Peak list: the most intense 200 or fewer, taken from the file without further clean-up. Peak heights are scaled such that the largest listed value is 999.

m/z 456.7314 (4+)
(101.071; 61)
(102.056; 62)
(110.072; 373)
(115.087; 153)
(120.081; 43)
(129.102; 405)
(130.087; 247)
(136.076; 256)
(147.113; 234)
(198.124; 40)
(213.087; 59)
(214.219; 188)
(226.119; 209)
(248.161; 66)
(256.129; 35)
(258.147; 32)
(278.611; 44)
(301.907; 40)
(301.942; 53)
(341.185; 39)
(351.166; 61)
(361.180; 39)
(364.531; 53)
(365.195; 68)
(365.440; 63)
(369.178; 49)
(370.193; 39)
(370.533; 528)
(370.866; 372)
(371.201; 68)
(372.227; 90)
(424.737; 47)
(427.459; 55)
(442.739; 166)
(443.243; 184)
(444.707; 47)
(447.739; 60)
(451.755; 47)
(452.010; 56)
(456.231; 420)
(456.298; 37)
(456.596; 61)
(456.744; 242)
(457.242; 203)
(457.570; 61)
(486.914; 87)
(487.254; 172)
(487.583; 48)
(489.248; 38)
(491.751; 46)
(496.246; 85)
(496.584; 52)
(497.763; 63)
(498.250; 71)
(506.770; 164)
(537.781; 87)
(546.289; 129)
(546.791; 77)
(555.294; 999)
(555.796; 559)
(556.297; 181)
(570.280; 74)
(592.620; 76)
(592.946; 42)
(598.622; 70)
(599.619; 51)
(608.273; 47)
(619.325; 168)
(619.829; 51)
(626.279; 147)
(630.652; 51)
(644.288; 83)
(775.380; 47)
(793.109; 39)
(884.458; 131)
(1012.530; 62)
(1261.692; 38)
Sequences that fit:
1. EGVTEAGAPQGGQRTHTK (probable, 90%)
Calculated mass: 1822.8922 Da; Cleavages seen: 7 of 17; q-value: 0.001; Protein: Isoform 2 of Arfaptin-1 (Arfip1, G5E8V9-2); Protein positions: 58-75
Marked peaks:
147.113,y1+ +K
248.161,y2+ +T
442.739,y8++
1012.530,y9+ +Q
506.770,y9++
555.294,y10++ +P
370.533,y10+++
619.325,y12++ +GA
644.288,b7+
129.102,y1-H2O+
130.087,y1-NH3+
497.763,y9-H2O++
498.250,y9-NH3++
546.289,y10-H2O++
369.178,b4-H2O+
626.279,b7-H2O+
102.056,a1+
258.147,a3+
198.124,internal-PQ-CO
226.119,internal-PQ
101.071,immonium Q
110.072,immonium H
370.866,y10+++ isotope
371.201,y10+++ 2nd isotope
443.243,y8++ isotope
546.791,y10-H2O++ isotope
555.796,y10++ isotope
556.297,y10++ 2nd isotope
619.829,y12++ isotope

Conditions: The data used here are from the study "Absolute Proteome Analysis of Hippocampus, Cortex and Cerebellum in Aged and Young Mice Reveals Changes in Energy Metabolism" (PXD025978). Organism(s): Mus musculus. Label-free total protein approach proteomics comparing young (1 month) and aged (22 month) mouse brains. Hippocampus, frontal cortex and cerebellum from five animals per age group were analysed to assess age-related changes in energy metabolism and neurotransmission proteins. Sample details: strain: C57BL/10J; extract: SDS lysate, MED FASP LysC and trypsin digest. Proteins were subjected to digestion with trypsin. Mass spectrometer Q Exactive HF, fragmentation HCD.